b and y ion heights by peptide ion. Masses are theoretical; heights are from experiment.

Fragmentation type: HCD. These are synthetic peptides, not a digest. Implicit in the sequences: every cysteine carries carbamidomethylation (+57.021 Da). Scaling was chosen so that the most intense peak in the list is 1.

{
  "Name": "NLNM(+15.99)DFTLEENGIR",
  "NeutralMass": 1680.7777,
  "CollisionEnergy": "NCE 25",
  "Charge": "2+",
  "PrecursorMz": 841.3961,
  "msms": [[175.119, 0.246, "y1"], [228.134, 0.564, "b2"], [342.177, 0.154, "b3"], [345.224, 0.134, "y3"], [459.267, 0.229, "y4"], [489.213, 0.111, "b4"], [588.310, 0.411, "y5"], [604.240, 0.118, "b5"], [717.353, 0.811, "y6"], [727.833, 1.000, "y12^2+"], [751.308, 0.158, "b6"], [784.375, 0.166, "y13^2+"], [830.437, 0.502, "y7"], [852.356, 0.157, "b7"], [931.484, 0.853, "y8"], [1078.553, 0.473, "y9"], [1193.580, 0.752, "y10"], [1337.568, 0.126, "b11"], [1340.615, 0.470, "y11"], [1454.658, 0.418, "y12"]]
}

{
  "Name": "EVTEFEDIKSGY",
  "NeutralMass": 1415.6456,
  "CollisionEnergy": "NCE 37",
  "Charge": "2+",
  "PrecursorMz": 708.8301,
  "msms": [[182.081, 0.255, "y1"], [229.118, 0.429, "b2"], [239.103, 0.102, "y2"], [326.135, 0.063, "y3"], [330.166, 0.145, "b3"], [454.230, 1.000, "y4"], [459.209, 0.074, "b4"], [567.314, 0.292, "y5"], [606.277, 0.039, "b5"], [682.341, 0.207, "y6"], [735.320, 0.037, "b6"], [811.383, 0.223, "y7"], [958.452, 0.188, "y8"], [1087.494, 0.043, "y9"], [1188.542, 0.053, "y10"]]
}

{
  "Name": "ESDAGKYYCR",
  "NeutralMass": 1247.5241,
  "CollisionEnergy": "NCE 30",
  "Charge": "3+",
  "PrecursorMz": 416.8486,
  "msms": [[175.119, 0.169, "y1"], [217.082, 0.006, "b2"], [249.610, 0.012, "y3^2+"], [331.142, 0.005, "y4^2+"], [335.150, 0.229, "y2"], [395.189, 0.132, "y5^2+"], [423.700, 0.390, "y6^2+"], [459.219, 0.386, "y7^2+"], [498.213, 0.496, "y3"], [516.732, 0.226, "y8^2+"], [560.248, 0.076, "y9^2+"], [661.276, 1.000, "y4"], [789.371, 0.054, "y5"], [846.393, 0.104, "y6"], [917.430, 0.017, "y7"]]
}

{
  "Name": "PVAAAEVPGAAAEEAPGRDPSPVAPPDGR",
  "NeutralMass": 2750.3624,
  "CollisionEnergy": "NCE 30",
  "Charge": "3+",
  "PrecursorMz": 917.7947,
  "msms": [[175.119, 0.016, "y1"], [197.128, 0.263, "b2"], [232.140, 0.348, "y2"], [268.166, 0.337, "b3"], [339.203, 0.271, "b4"], [410.240, 0.145, "b5"], [444.220, 0.006, "y4"], [539.282, 0.393, "b6"], [541.273, 0.072, "y5"], [612.310, 0.016, "y6"], [632.326, 0.003, "y12^2+"], [638.351, 0.170, "b7"], [660.836, 0.004, "y13^2+"], [709.363, 0.031, "y14^2+"], [735.404, 0.004, "b8"], [744.881, 0.071, "y15^2+"], [808.431, 0.017, "y8"], [809.403, 0.037, "y16^2+"], [863.462, 0.003, "b10"], [873.924, 0.008, "y17^2+"], [880.434, 0.004, "b19^2+"], [895.463, 0.005, "y9"], [909.442, 0.021, "y18^2+"], [944.961, 0.030, "y19^2+"], [980.480, 0.018, "y20^2+"], [992.516, 0.248, "y10"], [1008.990, 0.037, "y21^2+"], [1057.517, 1.000, "y22^2+"], [1107.051, 0.154, "y23^2+"], [1107.543, 0.180, "y11"], [1171.572, 0.138, "y24^2+"], [1207.091, 0.139, "y25^2+"], [1242.609, 0.100, "y26^2+"], [1260.622, 0.004, "b27^2+"], [1263.622, 0.004, "b14"], [1263.644, 0.004, "y12"], [1278.128, 0.185, "y27^2+"], [1327.662, 0.020, "y28^2+"], [1488.733, 0.005, "b17"], [1488.755, 0.005, "y15"]]
}

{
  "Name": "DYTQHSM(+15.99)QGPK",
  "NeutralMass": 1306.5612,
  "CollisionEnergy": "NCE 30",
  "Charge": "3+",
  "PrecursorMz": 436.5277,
  "msms": [[147.113, 0.064, "y1"], [244.166, 0.111, "y2"], [279.098, 0.137, "b2"], [301.187, 0.191, "y3"], [332.160, 0.021, "y6^2+"], [380.145, 0.016, "b3"], [400.690, 0.802, "y7^2+"], [429.246, 0.071, "y4"], [464.719, 0.088, "y8^2+"], [515.243, 1.000, "y9^2+"], [576.281, 0.103, "y5"], [596.774, 0.061, "y10^2+"], [663.313, 0.447, "y6"], [800.372, 0.572, "y7"]]
}

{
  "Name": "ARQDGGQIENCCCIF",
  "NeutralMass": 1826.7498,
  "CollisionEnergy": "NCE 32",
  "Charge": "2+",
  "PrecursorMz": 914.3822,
  "msms": [[166.086, 0.057, "y1"], [228.146, 0.085, "b2"], [279.170, 0.142, "y2"], [356.204, 0.082, "b3"], [357.170, 0.026, "b7^2+"], [413.712, 0.018, "b8^2+"], [439.201, 0.093, "y3"], [471.231, 0.344, "b4"], [478.233, 0.107, "b9^2+"], [528.253, 0.117, "b5"], [535.255, 0.224, "b10^2+"], [585.274, 0.108, "b6"], [599.232, 0.068, "y4"], [615.270, 0.480, "b11^2+"], [695.285, 0.090, "b12^2+"], [713.333, 0.651, "b7"], [775.301, 0.055, "b13^2+"], [826.417, 0.840, "b8"], [955.459, 1.000, "b9"], [1069.502, 0.546, "b10"], [1229.533, 0.213, "b11"], [1389.563, 0.150, "b12"], [1549.594, 0.067, "b13"]]
}

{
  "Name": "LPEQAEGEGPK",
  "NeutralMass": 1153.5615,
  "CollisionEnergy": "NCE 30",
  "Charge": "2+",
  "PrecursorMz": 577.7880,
  "msms": [[147.113, 0.033, "y1"], [211.144, 0.074, "b2"], [244.166, 0.017, "y2"], [301.187, 0.078, "y3"], [340.187, 0.041, "b3"], [468.245, 0.026, "b4"], [487.251, 0.051, "y5"], [521.246, 1.000, "y10^2+"], [539.282, 0.026, "b5"], [616.294, 0.042, "y6"], [668.325, 0.016, "b6"], [687.331, 0.103, "y7"], [815.389, 0.107, "y8"], [944.432, 0.152, "y9"], [1041.485, 0.060, "y10"]]
}

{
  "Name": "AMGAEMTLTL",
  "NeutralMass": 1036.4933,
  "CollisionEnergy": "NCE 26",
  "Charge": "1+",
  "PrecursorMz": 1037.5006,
  "msms": [[331.143, 0.173, "b4"], [346.234, 0.188, "y3"], [460.186, 0.624, "b5"], [578.322, 0.190, "y5"], [591.227, 0.679, "b6"], [692.274, 0.890, "b7"], [805.358, 1.000, "b8"], [906.406, 0.726, "b9"]]
}

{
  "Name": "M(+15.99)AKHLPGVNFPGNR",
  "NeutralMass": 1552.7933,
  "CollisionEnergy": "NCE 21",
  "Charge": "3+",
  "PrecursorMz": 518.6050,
  "msms": [[175.119, 0.016, "y1"], [222.122, 0.144, "y4^2+"], [295.656, 0.036, "y5^2+"], [299.163, 0.026, "b5^2+"], [347.689, 0.025, "b6^2+"], [352.677, 0.036, "y6^2+"], [376.200, 0.081, "b7^2+"], [425.734, 0.394, "b8^2+"], [443.236, 1.000, "y4"], [479.249, 0.882, "y9^2+"], [482.755, 0.373, "b9^2+"], [484.234, 0.050, "b4"], [535.791, 0.104, "y10^2+"], [556.289, 0.675, "b10^2+"], [590.305, 0.232, "y5"], [597.318, 0.473, "b5"], [704.347, 0.447, "y6"], [803.416, 0.028, "y7"], [850.460, 0.127, "b8"], [860.437, 0.073, "y8"], [957.490, 0.032, "y9"], [1111.572, 0.033, "b10"]]
}

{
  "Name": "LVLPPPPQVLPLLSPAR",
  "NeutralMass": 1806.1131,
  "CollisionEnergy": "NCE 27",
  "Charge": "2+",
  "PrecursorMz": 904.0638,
  "msms": [[175.119, 0.001, "y1"], [213.160, 0.038, "b2"], [326.244, 0.013, "b3"], [343.209, 0.002, "y3"], [423.297, 0.009, "b4"], [430.241, 0.003, "y4"], [520.349, 0.006, "b5"], [595.866, 0.007, "y11^2+"], [617.402, 0.003, "b6"], [644.393, 0.152, "y12^2+"], [692.919, 0.123, "y13^2+"], [741.446, 1.000, "y14^2+"], [753.462, 0.012, "y7"], [797.988, 0.069, "y15^2+"], [842.513, 0.001, "b8"], [866.546, 0.005, "y8"], [965.614, 0.003, "y9"], [1054.666, 0.001, "b10"], [1093.673, 0.001, "y10"], [1190.726, 0.012, "y11"], [1287.778, 0.036, "y12"], [1384.831, 0.066, "y13"], [1464.919, 0.001, "b14"], [1481.884, 0.050, "y14"], [1594.968, 0.002, "y15"]]
}

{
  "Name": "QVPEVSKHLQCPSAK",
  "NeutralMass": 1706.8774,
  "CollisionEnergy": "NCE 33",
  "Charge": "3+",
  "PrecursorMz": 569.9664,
  "msms": [[147.113, 0.194, "y1"], [218.150, 0.039, "y2"], [228.134, 0.206, "b2"], [402.235, 0.186, "y4"], [470.737, 0.236, "y8^2+"], [534.785, 0.024, "y9^2+"], [562.265, 0.170, "y5"], [578.301, 0.116, "y10^2+"], [627.835, 0.265, "y11^2+"], [690.324, 0.123, "y6"], [692.356, 0.142, "y12^2+"], [740.882, 1.000, "y13^2+"], [803.408, 0.213, "y7"], [940.467, 0.266, "y8"], [1068.562, 0.035, "y9"], [1155.594, 0.113, "y10"]]
}

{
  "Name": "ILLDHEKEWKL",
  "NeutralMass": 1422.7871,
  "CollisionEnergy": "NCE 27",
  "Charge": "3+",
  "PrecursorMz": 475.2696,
  "msms": [[132.102, 0.016, "y1"], [227.175, 0.140, "b2"], [260.197, 0.055, "y2"], [296.676, 0.002, "b5^2+"], [340.259, 0.005, "b3"], [352.211, 0.003, "y5^2+"], [446.276, 0.053, "y3"], [455.286, 0.003, "b4"], [485.261, 0.176, "y7^2+"], [542.775, 0.184, "y8^2+"], [575.319, 0.014, "y4"], [582.806, 0.003, "b9^2+"], [592.345, 0.005, "b5"], [599.317, 1.000, "y9^2+"], [646.854, 0.083, "b10^2+"], [655.859, 0.804, "y10^2+"], [703.414, 0.029, "y5"], [721.388, 0.019, "b6"], [832.456, 0.029, "y6"], [969.515, 0.013, "y7"], [1084.542, 0.017, "y8"], [1164.605, 0.004, "b9"]]
}

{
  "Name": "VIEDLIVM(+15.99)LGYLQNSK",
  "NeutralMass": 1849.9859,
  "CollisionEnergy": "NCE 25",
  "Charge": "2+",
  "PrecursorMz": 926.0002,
  "msms": [[147.113, 0.054, "y1"], [213.160, 0.262, "b2"], [234.145, 0.129, "y2"], [342.202, 0.141, "b3"], [348.188, 0.319, "y3"], [457.229, 0.456, "b4"], [476.246, 0.346, "y4"], [570.313, 0.812, "b5"], [589.330, 0.298, "y5"], [683.397, 0.542, "b6"], [752.394, 0.266, "y6"], [782.466, 0.249, "b7"], [809.415, 0.930, "y7"], [922.499, 0.516, "y8"], [929.501, 0.297, "b8"], [1042.585, 0.170, "b9"], [1069.535, 0.799, "y9"], [1099.607, 0.140, "b10"], [1168.603, 1.000, "y10"], [1262.670, 0.092, "b11"], [1281.687, 0.381, "y11"]]
}

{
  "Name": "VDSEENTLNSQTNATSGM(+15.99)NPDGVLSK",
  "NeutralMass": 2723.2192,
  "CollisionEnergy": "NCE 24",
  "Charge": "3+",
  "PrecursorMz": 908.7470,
  "msms": [[147.113, 0.302, "y1"], [215.103, 0.129, "b2"], [234.145, 0.678, "y2"], [347.229, 0.905, "y3"], [503.319, 0.129, "y5"], [560.220, 0.114, "b5"], [560.769, 0.088, "y11^2+"], [611.293, 0.112, "y12^2+"], [715.398, 1.000, "y7"], [775.310, 0.146, "b7"], [829.441, 0.520, "y8"], [888.395, 0.466, "b8"], [976.477, 0.160, "y9"], [1002.437, 0.126, "b9"], [1033.498, 0.611, "y10"], [1120.530, 0.898, "y11"], [1221.578, 0.586, "y12"], [1292.615, 0.169, "y13"]]
}